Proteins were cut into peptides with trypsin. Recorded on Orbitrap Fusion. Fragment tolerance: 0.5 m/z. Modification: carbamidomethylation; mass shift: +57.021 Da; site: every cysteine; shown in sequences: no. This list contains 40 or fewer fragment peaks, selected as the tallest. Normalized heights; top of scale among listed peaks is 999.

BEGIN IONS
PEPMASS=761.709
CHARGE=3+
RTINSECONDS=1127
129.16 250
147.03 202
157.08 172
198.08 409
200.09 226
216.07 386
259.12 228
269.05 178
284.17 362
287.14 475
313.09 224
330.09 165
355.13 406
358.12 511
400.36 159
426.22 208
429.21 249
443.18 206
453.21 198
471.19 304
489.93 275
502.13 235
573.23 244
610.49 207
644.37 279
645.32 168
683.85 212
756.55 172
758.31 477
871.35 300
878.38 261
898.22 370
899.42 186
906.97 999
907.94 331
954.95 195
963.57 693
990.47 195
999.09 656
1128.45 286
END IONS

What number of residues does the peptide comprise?
23 residues long.

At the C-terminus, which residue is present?
Lysine, K.

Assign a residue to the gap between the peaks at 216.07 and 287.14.
Gap 71.07: alanine (A), residue mass 71.04.

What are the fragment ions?
y17^2 = 906.97, y18^2 = 963.57, y19^2 = 999.09, b5 = 358.12, y7 = 758.31, b4 = 287.14, b3-H2O = 198.08, y3 = 355.13, b3 = 216.07, y2 = 284.17, b6 = 471.19, y8 = 871.35, y10 = 1128.45, y6 = 644.37, y16^2 = 878.38, y1-H2O = 129.16, y5 = 573.23, y4 = 502.13, a4 = 259.12, a6 = 443.18, y1 = 147.03, b6-H2O = 453.21, b4-H2O = 269.05, a5 = 330.09

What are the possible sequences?
1. ASGAALGGENAQQEQLNAAFAHK (99%)

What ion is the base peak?
The identity of the m/z 906.97 peak is y17^2: the last 17 residues (GGENAQQEQLNAAFAHK), charge 2+.